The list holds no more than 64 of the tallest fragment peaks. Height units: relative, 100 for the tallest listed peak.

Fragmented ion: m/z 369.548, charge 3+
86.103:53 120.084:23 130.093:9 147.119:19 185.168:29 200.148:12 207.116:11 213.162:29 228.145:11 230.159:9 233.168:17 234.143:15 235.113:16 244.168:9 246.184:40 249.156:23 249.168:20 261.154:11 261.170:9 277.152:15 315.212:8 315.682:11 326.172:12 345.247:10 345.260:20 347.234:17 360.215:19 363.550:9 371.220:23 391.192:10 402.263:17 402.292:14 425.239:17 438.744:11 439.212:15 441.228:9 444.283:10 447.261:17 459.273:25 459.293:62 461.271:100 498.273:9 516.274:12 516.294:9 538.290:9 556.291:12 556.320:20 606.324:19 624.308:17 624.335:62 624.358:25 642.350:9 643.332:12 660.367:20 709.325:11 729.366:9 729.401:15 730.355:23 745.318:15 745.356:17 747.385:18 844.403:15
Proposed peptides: {"VLFSSNGGVVK": "90%"}
Modifications: none
Molecular formula: C50H83N13O15
Monoisotopic mass: 1105.6132 Da
Explained intensity: 31%
Backbone bonds with an ion: 7 of 10
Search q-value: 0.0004
From protein: Polypyrimidine tract-binding protein 1 (PTBP1, P26599)
Protein's organism: Homo sapiens
Peak labels:
y2 246.18
y3 345.25
y4 402.26
y5 459.29
y7 660.37
y8 747.39
b2 213.16
b4 447.26
y6-NH3 556.32
y7-H2O 642.35
y7-NH3 643.33
y8-H2O 729.40
b5-H2O 516.27
b8-NH3 745.36
b9-NH3 844.40
a2 185.17
imm F 120.08

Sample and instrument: organism=Homo sapiens. Experimental condition: strain: induced pluripotent stem cell line 606A1, passage 46; material: cell lysate. Digestion: trypsin. These spectra were measured on TripleTOF 5600.